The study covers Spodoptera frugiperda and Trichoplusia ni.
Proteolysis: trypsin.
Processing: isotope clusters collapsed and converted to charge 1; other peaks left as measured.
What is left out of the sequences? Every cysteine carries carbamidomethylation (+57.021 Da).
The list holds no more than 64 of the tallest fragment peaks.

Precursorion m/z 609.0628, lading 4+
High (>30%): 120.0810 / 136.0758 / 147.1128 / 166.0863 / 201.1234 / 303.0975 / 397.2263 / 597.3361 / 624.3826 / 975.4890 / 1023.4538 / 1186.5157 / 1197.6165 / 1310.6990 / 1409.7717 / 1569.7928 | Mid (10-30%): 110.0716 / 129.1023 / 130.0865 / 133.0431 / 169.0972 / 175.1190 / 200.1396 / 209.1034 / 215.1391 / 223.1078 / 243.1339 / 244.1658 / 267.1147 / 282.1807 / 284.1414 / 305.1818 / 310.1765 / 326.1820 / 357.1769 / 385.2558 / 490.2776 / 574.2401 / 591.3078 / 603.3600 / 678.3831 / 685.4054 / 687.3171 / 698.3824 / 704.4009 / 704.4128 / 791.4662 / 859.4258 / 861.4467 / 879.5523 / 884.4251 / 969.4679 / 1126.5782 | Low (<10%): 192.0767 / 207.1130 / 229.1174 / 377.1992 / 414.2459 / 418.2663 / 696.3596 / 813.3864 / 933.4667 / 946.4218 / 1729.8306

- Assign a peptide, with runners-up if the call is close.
  AHPALLTCCVLAACRDPLAPAR (0.99)

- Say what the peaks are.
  {"y12": 1310.6990, "y6": 624.3826, "y11": 1197.6165, "y13": 1409.7717, "y14": 1569.7928, "b2": 209.1034, "imm. C(cam)": 133.0431, "b6": 603.3600, "imm. H": 110.0716, "y1": 175.1190, "y10": 1126.5782, "b5": 490.2776, "int. PAL": 282.1807, "b7": 704.4128, "y3-NH3": 326.1820, "y21^4+": 591.3078, "y15": 1729.8306, "y4": 414.2459}